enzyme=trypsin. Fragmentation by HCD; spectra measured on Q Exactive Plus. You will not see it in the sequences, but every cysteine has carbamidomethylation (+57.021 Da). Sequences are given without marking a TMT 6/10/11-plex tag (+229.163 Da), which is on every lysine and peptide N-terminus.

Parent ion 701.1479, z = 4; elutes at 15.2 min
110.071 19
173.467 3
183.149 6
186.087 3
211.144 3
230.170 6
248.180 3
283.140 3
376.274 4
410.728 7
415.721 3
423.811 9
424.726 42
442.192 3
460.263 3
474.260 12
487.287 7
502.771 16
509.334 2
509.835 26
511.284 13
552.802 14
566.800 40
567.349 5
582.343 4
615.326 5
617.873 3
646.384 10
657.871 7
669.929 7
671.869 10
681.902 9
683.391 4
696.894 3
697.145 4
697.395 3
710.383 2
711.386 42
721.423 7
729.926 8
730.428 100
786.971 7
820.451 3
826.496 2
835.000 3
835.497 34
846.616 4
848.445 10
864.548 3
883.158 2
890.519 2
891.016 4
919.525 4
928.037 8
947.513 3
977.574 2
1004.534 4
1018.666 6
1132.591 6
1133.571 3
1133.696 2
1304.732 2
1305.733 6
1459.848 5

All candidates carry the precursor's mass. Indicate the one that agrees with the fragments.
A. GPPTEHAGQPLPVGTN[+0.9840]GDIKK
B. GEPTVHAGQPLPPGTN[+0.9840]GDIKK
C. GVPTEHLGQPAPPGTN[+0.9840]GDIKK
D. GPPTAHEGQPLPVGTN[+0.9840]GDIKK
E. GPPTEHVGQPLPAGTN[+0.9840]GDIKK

Answer: E

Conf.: very high, 99%
Ion assignments:
| m/z | ion |
|---|---|
| 110.071 | immonium H |
| 183.149 | internal PL-CO |
| 186.087 | internal GQ |
| 211.144 | internal PL |
| 230.170 | tag ion |
| 283.140 | internal GQP |
| 376.274 | y_1 |
| 415.721 | b_6-H2O^2+ |
| 423.811 | y_3^2+ |
| 424.726 | b_6^2+ |
| 442.192 | internal PAGTN[+0.9840] |
| 474.260 | b_7^2+ |
| 487.287 | y_10^3+ |
| 502.771 | b_8^2+ |
| 509.835 | y_5^2+ |
| 566.800 | b_9^2+ |
| 567.349 | y_6^2+ |
| 582.343 | b_4 |
| 615.326 | b_10^2+ |
| 617.873 | y_7^2+ |
| 646.384 | y_8^2+ |
| 671.869 | b_11^2+ |
| 681.902 | y_9^2+ |
| 683.391 | a_5 |
| 696.894 | prec-NH3^4+ |
| 697.145 | prec-NH3^4+ M+1 |
| 697.395 | prec-NH3^4+ M+2 |
| 711.386 | b_5 |
| 721.423 | y_10-H2O^2+ |
| 730.428 | y_10^2+ |
| 786.971 | y_11^2+ |
| 820.451 | a_6 |
| 826.496 | y_12-H2O^2+ |
| 835.497 | y_12^2+ |
| 846.616 | y_3 |
| 848.445 | b_6 |
| 890.519 | y_13-H2O^2+ |
| 891.016 | y_13-NH3^2+ |
| 919.525 | y_14-NH3^2+ |
| 928.037 | y_14^2+ |
| 947.513 | b_7 |
| 977.574 | y_15^2+ |
| 1004.534 | b_8 |
| 1018.666 | y_5 |
| 1132.591 | b_9 |
| 1133.696 | y_6 |
| 1459.848 | y_10 |